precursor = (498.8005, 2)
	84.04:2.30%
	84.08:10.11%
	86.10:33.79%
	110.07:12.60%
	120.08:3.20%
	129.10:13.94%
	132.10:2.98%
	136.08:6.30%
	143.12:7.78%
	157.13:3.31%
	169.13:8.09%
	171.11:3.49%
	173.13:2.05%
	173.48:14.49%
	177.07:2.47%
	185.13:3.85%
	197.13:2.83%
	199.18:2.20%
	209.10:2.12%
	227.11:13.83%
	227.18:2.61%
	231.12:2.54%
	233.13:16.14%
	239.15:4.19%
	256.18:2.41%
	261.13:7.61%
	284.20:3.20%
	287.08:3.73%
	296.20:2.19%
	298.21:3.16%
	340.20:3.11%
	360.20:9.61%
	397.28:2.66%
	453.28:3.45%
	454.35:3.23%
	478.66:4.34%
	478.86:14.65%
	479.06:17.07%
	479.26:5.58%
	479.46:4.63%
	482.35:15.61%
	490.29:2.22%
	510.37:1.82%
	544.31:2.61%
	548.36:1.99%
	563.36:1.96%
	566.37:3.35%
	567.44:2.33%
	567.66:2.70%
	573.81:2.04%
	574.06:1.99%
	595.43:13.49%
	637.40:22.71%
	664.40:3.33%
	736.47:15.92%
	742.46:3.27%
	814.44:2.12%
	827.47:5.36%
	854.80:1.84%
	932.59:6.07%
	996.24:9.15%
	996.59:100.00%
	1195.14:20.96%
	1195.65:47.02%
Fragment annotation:
  227.11 y2
  340.20 y3
  453.28 y4
  566.37 y5
  637.40 y6
  736.47 y7
  261.13 b2
  360.20 b3
  544.31 b5
  209.10 y2-H2O
  197.13 b2-CH4SO
  296.20 b3-CH4SO
  233.13 a2
  490.29 precursor-NH3^2
  996.59 precursor
  284.20 internal LVA
  298.21 internal AII
  397.28 internal LVAI
  86.10 imm(L/I)
  110.07 imm(H)
Interpretation: M(ox)LVAIIIHA, probability 99%
Modifications: oxidation on M1
Formula: C46H81N11O11S
Calculated monoisotopic mass: 995.5838 Da
Precursor mass error: +2.7 ppm
Share of listed intensity explained: 47%
Bond coverage: 6 of 8
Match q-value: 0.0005
Order taken from the database: M1-L2, H8-A9

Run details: The biological material was derived from Homo sapiens. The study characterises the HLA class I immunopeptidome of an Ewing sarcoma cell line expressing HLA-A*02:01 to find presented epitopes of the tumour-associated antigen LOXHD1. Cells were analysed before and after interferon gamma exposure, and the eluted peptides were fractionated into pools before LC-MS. Sample conditions: run type: fraction series; strain: SK-N-MC expressing HLA-A*02:01; material: cells; health: Ewing sarcoma; treatment: untreated; extract: HLA class I peptides (bb7.2 immunoprecipitation); fraction: 9. The spectra come from peptides that were not subjected to protease digestion. The measurements were made on Orbitrap Fusion.